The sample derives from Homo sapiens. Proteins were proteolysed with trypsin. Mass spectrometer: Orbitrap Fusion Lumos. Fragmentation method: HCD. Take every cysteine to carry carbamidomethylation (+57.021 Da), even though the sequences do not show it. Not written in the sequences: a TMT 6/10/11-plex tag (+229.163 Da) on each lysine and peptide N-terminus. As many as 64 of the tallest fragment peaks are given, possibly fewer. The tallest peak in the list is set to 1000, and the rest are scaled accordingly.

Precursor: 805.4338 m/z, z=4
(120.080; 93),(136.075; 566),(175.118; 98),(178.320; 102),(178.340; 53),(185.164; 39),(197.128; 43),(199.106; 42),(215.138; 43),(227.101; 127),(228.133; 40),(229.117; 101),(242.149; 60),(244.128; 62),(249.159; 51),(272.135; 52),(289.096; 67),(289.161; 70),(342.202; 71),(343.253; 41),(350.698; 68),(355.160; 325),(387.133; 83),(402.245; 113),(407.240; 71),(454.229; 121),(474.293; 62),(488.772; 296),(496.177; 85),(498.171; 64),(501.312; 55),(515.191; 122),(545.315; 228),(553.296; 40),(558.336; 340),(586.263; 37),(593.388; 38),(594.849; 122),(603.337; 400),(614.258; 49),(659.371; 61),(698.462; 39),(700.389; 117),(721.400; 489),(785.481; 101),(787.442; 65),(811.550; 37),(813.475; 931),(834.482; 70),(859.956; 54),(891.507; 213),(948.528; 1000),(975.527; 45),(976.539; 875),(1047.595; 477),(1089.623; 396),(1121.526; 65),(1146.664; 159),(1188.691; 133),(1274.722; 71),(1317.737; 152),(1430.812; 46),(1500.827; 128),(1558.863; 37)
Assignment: LMEPIYLVEIQCPEQVVGGIYGVLNR
Certainty: 0.99
Alternative assignments: none found
Modifications: only the fixed ones
Formula: C143[13C]4H237N34[15N]O41S2
Calculated monoisotopic mass: 3217.7082 Da
Precursor error: -0.7 ppm
Backbone bonds with an ion: 24 of 25
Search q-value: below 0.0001
Measured neutral mass: 3217.706 Da
Residues the ladder does not order: P13-E14
Assignments:
136.075: Y immonium
175.118: y1+
199.106: internal EP-CO
227.101: internal EP
228.133: internal QV
229.117: internal VE
242.149: internal IQ
272.135: y2-NH3+
289.096: internal QC
289.161: y2+
342.202: internal LVE
343.253: b1+
355.160: internal PEQ
387.133: internal CPE
402.245: y3+
454.229: internal PEQV
474.293: b2+
501.312: y4+
515.191: internal QCPE
553.296: internal PEQVV
558.336: y5+
603.337: b3+
700.389: b4+
721.400: y6+
785.481: a5+
813.475: b5+
834.482: y7+
891.507: y8+
948.528: y9+
976.539: b6+
1047.595: y10+
1089.623: b7+
1146.664: y11+
1188.691: b8+
1274.722: y12+
1317.737: b9+
1430.812: b10+
1500.827: y14+
1558.863: b11+